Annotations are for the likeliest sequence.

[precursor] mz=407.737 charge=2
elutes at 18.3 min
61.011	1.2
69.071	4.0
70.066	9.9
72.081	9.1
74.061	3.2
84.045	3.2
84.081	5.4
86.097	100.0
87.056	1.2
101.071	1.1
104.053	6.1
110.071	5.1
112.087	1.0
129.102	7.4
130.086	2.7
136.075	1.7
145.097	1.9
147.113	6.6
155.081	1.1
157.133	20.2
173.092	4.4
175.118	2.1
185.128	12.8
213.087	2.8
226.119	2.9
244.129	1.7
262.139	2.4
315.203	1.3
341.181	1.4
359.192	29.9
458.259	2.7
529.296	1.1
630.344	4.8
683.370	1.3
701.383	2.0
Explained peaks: immonium P 70.066, immonium V 72.081, immonium T 74.061, immonium K-NH3 84.081, immonium L/I 86.097, y1-H2O 129.102, y1-NH3 130.086, internal AT-CO 145.097, y1 147.113, internal AT-H2O 155.081, a2 157.133, internal AT 173.092, b2 185.128, internal PD 213.087, y2-H2O 244.129, y2 262.139, y3-H2O 341.181, y3 359.192, y4 458.259, y5 529.296, y6 630.344, y7-H2O 683.370, y7 701.383
Matches:
- IATAVPDK, firm
Intensity explained: 88%
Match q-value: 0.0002
Precursor neutral mass: 813.459 Da
Residues whose order the peaks leave open: none

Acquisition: The analysed material came from Escherichia coli. Recorded for this sample: run type: fraction series; material: cells; pool: peptides of all growth temperatures (37°C and 42°C); extract: high pH reversed-phase peptide fraction. Digestion enzyme: trypsin. Instrument: Q Exactive.